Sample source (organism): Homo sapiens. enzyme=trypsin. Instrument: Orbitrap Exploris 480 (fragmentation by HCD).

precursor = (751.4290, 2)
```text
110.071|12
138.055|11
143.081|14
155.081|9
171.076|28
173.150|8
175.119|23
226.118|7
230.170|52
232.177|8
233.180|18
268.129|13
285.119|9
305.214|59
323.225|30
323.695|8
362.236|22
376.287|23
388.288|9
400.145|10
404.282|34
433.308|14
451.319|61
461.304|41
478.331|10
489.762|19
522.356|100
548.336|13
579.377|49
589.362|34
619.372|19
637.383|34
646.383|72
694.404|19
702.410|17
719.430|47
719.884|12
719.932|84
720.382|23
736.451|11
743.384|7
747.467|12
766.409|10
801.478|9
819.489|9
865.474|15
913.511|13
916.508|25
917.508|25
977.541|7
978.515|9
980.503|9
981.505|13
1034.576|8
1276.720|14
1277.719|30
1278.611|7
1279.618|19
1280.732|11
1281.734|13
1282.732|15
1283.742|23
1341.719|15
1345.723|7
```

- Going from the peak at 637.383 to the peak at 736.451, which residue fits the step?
  Observed difference: 99.068. Matching residue: valine (V). Residue mass: 99.068.

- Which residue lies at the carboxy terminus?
  K, lysine.

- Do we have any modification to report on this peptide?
  Yes, the peptide has a TMTpro tag on the N-terminus, oxidation on M5, deamidation on N7 and a TMTpro tag on K9.

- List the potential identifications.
  [+304.2071]-VGSAM[+15.9949]VN[+0.9840]AK[+304.2071] 99%

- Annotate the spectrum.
  522.356 y2, 451.319 y1, 305.214 tag ion, 719.430 y4-NH3, 461.304 b2, 404.282 b1, 637.383 y3, 917.508 b7-CH4SO M+1, 916.508 b7-CH4SO, 376.287 a1, 619.372 b4, 702.410 b5-CH4SO, 865.474 b6, 433.308 a2, 548.336 b3, 736.451 y4, 766.409 b5, 980.503 b7, 819.489 y5-CH4SO, 801.478 b6-CH4SO, 1034.576 y8-CH4SO

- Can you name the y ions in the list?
  y1, y2, y3 and y4.

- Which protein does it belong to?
  Coagulation factor XIII A chain (F13A1, P00488), residues 262 to 270.